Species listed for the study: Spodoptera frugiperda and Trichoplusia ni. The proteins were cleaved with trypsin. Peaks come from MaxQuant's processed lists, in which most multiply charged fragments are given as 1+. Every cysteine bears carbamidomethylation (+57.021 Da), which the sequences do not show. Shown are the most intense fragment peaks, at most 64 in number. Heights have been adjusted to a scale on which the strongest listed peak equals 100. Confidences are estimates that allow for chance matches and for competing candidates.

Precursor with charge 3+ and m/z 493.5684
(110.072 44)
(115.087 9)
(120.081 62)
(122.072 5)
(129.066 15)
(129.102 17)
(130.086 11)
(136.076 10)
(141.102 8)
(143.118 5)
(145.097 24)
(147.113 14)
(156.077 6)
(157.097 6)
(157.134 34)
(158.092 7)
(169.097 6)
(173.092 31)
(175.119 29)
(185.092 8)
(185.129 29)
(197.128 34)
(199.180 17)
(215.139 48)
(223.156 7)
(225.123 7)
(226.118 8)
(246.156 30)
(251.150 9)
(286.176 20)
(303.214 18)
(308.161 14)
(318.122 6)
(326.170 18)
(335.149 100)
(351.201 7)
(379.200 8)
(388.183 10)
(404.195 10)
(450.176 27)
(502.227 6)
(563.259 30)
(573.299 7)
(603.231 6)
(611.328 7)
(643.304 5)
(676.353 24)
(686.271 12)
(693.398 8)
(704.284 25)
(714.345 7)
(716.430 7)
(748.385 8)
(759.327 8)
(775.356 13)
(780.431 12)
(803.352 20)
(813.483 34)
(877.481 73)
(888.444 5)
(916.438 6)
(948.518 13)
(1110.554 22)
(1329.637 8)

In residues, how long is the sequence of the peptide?
Residues: 12.

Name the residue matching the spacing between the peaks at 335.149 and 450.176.
gap=115.027; residue=aspartate (D); residue mass=115.027

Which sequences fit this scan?
1) SDERDTVLIDCR (99%)

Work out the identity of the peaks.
{"175.119": "y1", "335.149": "y2", "450.176": "y3", "563.259": "y4", "603.231": "b5", "704.284": "b6", "803.352": "b7", "916.438": "b8", "158.092": "y1-NH3", "318.122": "y2-NH3", "686.271": "b6-H2O", "775.356": "a7", "888.444": "a8", "502.227": "int. ERDT"}